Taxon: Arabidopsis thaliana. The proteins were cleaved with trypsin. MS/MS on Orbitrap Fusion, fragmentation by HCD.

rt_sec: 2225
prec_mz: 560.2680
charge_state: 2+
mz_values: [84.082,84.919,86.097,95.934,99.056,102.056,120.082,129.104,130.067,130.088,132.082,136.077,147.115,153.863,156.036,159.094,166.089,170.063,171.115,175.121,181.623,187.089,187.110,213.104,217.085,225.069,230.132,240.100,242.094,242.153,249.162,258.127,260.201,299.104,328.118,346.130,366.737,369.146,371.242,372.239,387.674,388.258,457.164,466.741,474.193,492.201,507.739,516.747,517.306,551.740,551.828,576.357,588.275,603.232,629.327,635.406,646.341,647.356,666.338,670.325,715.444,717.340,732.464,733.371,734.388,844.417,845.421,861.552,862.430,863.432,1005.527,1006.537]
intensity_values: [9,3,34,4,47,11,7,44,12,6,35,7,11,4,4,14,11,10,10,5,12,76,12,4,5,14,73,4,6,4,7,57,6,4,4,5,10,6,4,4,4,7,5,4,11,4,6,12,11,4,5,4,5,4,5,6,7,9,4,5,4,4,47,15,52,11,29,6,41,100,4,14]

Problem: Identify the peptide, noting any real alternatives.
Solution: AWESEEQLK, firm, 99%

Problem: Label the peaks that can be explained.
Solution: imm(K-NH3) at 84.082, imm(L/I) at 86.097, imm(E) at 102.056, y1-H2O at 129.104, y1-NH3 at 130.088, y1 at 147.115, imm(W) at 159.094, a2 at 230.132, b2 at 258.127, y2 at 260.201, internal ESE-H2O at 328.118, internal ESE at 346.130, y3 at 388.258, b4 at 474.193, y4 at 517.306, b5 at 603.232, y5-NH3 at 629.327, y5 at 646.341, y6 at 733.371, y7-H2O at 844.417, y7 at 862.430

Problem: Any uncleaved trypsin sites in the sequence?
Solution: Missed cleavages: none.

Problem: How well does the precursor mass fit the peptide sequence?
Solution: Taking 560.2695 as the calculated m/z, the error equals -2.6 ppm.

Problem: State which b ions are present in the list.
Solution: b2, b4 and b5.

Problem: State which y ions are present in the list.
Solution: y1, y2, y3, y4, y5, y6 and y7.